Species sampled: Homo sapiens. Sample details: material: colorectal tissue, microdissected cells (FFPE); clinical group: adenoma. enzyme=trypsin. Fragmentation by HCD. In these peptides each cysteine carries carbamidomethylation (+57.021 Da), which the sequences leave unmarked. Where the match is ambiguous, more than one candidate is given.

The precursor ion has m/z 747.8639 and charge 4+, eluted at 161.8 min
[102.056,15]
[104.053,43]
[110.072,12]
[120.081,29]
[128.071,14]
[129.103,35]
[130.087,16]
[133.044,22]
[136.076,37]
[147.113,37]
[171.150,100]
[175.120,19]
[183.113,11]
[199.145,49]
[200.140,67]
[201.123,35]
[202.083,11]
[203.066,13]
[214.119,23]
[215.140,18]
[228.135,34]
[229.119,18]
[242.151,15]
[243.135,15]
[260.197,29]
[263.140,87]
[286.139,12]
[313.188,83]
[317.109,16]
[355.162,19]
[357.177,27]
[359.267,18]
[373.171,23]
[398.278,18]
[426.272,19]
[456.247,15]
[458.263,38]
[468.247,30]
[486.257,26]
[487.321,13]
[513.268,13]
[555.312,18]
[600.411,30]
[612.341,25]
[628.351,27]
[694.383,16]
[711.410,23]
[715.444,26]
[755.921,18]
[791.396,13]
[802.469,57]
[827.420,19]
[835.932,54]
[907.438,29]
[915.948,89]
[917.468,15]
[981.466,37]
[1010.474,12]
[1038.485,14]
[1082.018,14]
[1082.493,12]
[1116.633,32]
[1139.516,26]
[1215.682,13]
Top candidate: VVNIEGVDSNMCCGTHVSNLSDLQVIK 0.99
Mods: only the fixed ones
Theoretical neutral mass: 2987.4151 Da
Precursor mass error: +3.8 ppm
Explained intensity: 78%
Organism: Homo sapiens
Peak identities:
102.056 → E immonium
104.053 → M immonium
110.072 → H immonium
129.103 → y1-H2O
130.087 → y1-NH3
133.044 → C(cam) immonium
147.113 → y1
171.150 → a2
183.113 → internal LS-H2O
199.145 → b2
200.140 → internal NI-CO
201.123 → internal LS
202.083 → internal SN
203.066 → internal DS
214.119 → internal VN
215.140 → internal IE-CO
228.135 → internal NI
229.119 → internal DL
242.151 → internal LQ
243.135 → internal IE
260.197 → y2
286.139 → internal EGV
313.188 → b3
317.109 → internal DSN
357.177 → internal NIE
359.267 → y3
398.278 → a4
426.272 → b4
456.247 → internal VNIE
487.321 → y4
555.312 → b5
600.411 → y5
612.341 → b6
694.383 → b7-NH3
711.410 → b7
715.444 → y6
755.921 → y14²⁺
802.469 → y7
827.420 → y15-NH3²⁺
835.932 → y15²⁺
907.438 → y16-NH3²⁺
915.948 → y16²⁺
981.466 → y17²⁺
1010.474 → b10-NH3
1038.485 → y18²⁺
1082.018 → y19²⁺
1116.633 → y10
1139.516 → y20²⁺
1215.682 → y11